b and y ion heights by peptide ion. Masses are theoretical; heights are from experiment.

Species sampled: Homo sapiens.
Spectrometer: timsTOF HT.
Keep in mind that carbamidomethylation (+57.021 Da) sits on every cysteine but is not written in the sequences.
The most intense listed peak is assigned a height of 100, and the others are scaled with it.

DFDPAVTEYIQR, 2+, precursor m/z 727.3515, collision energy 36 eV
378.130	60	b3
546.219	89	b5
579.325	19	y4
708.367	40	y5
809.415	49	y6
908.484	28	y7
979.521	66	y8
1076.573	100	y9

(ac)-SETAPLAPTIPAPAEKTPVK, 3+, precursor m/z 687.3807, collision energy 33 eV
360.140	36	b3
431.177	41	b4
674.895	100	y13++
710.414	56	y14++
712.351	48	b7
766.956	64	y15++
815.482	55	y16++
851.001	97	y17++
869.509	31	y8
901.525	36	y18++
1037.599	32	y10
1348.783	24	y13

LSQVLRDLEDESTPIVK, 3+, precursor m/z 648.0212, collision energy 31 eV
329.182	59	b3
428.250	61	b4
456.318	100	y4
773.440	45	y7
807.441	63	y14++
888.467	28	y8
914.986	89	y16++
1017.510	49	y9

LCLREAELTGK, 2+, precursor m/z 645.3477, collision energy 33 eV
305.182	100	y3
418.266	76	y4
872.429	86	b7
985.514	59	b8
1086.561	45	b9

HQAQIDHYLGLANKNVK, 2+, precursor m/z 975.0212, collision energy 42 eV
602.362	74	y5
673.399	87	y6
693.331	100	b6
786.483	81	y7
830.390	38	b7
1119.652	76	y10
1256.711	72	y11
1371.738	70	y12

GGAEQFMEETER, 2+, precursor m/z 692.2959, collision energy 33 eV
304.162	13	y2
315.130	39	b4
405.209	19	y3
443.188	21	b5
534.252	11	y4
590.257	25	b6
663.294	61	y5
721.297	27	b7
794.335	28	y6
850.340	100	b8
941.403	49	y7
1069.462	24	y8
1198.505	26	y9

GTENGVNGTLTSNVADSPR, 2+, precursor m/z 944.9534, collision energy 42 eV
272.172	29	y2
359.204	74	y3
474.231	69	y4
545.268	41	y5
558.252	20	b6
729.316	22	b8
758.379	100	y7
830.364	63	b9
845.411	33	y8
943.448	23	b10
946.459	63	y9
1044.496	40	b11
1059.543	28	y10
1160.591	20	y11
1217.612	46	y12

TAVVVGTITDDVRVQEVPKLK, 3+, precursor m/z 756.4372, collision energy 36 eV
272.160	51	b3
371.229	90	b4
470.297	68	b5
548.846	88	y9++
598.380	74	y10++
899.507	57	y16++
949.041	100	y17++
998.576	50	y18++
1048.110	74	y19++

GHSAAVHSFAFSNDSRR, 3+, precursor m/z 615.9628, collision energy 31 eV
282.120	91	b3
418.252	49	y3
424.194	63	b5
660.321	47	b7
662.313	96	y11++
747.366	100	y13++
782.884	58	y14++
826.400	59	y15++
836.385	56	b16++

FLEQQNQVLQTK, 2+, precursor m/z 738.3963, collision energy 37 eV
248.160	100	y2
261.160	38	b2
376.219	61	y3
390.202	22	b3
489.303	98	y4
518.261	56	b4
588.372	79	y5
646.320	38	b5
716.430	18	y6
760.362	16	b6
830.473	85	y7
888.421	23	b7
958.532	78	y8
987.489	17	b8
1086.590	14	y9
1100.573	24	b9
1215.633	32	y10
1228.632	21	b10
1328.717	31	y11
1329.680	35	b11